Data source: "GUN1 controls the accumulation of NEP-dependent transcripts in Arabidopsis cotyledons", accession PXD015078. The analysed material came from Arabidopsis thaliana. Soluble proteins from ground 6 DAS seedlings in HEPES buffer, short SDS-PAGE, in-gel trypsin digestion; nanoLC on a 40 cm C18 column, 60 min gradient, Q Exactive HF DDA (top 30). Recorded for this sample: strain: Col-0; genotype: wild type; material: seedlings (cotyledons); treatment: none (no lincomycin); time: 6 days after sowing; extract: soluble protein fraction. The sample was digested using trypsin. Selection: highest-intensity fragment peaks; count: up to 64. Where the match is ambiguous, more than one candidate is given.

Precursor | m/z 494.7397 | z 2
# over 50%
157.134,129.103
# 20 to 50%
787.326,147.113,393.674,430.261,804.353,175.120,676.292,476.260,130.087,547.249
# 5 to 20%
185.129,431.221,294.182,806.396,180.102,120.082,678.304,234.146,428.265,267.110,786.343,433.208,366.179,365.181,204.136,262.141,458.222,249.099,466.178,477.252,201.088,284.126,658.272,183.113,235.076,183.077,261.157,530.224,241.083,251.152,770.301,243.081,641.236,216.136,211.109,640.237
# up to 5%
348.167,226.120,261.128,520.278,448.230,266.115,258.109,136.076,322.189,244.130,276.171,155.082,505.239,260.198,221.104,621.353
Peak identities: 147.113 = y1 +K, 262.141 = y2 +D, 433.208 = y4 +GN, 547.249 = y5 +N, 676.292 = y6 +E, 804.353 = y7 +Q, 185.129 = b2 +AI, 129.103 = y1-H2O, 130.087 = y1-NH3, 244.130 = y2-H2O, 530.224 = y5-NH3, 786.343 = y7-H2O, 787.326 = y7-NH3, 393.674 = y7-H2O++, 157.134 = a2, 258.109 = int QE
Best hit: AIQENGNDK (prob. 0.99)
Modified residues: none
Formula: C39H65N13O17
Cleavages seen: 6 of 8
Measured neutral mass: 987.465 Da
Residues whose order the peaks leave open: A1-I2, G6-N7